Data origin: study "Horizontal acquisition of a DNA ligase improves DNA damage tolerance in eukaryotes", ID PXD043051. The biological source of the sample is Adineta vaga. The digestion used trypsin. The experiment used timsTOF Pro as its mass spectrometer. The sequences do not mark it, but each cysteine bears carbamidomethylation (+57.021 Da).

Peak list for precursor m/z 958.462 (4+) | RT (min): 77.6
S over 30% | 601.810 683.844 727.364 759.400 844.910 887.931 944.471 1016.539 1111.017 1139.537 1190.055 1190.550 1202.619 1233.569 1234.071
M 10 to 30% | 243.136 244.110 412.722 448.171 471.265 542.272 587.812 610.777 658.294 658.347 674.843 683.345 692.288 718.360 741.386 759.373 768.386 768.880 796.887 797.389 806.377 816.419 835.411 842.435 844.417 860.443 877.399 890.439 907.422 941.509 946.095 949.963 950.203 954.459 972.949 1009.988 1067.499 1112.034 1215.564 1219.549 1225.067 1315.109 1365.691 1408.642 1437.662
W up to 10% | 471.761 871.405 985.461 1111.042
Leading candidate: KVNSTQTTVGWYSTGADM(ox)ISGANLIHEFYTHETR - probable
PTMs: oxidation on M18
Intensity explained: 69%
Bonds covered: 15 of 33
Annotated peaks:
244.110 internal GW
471.265 b9-H2O++
542.272 y4
601.810 b11++
658.347 b6
674.843 b12-NH3++
683.345 b12++
683.844 b12++ iso1
741.386 b7-H2O
759.400 b7
768.386 b14-H2O++
768.880 b14-NH3++
796.887 b15-H2O++
797.389 b15-NH3++
806.377 y6
835.411 y14-H2O++
842.435 b8-H2O
844.417 y14++
860.443 b8
887.931 y15++
941.509 b9-H2O
944.471 y16++
1016.539 b10
1111.017 y19++
1139.537 y20++
1190.055 y21++
1190.550 y21++ iso1
1202.619 b11
1219.549 y9
1225.067 y22-NH3++
1233.569 y22++
1234.071 y22++ iso1
1315.109 y23++
1365.691 b12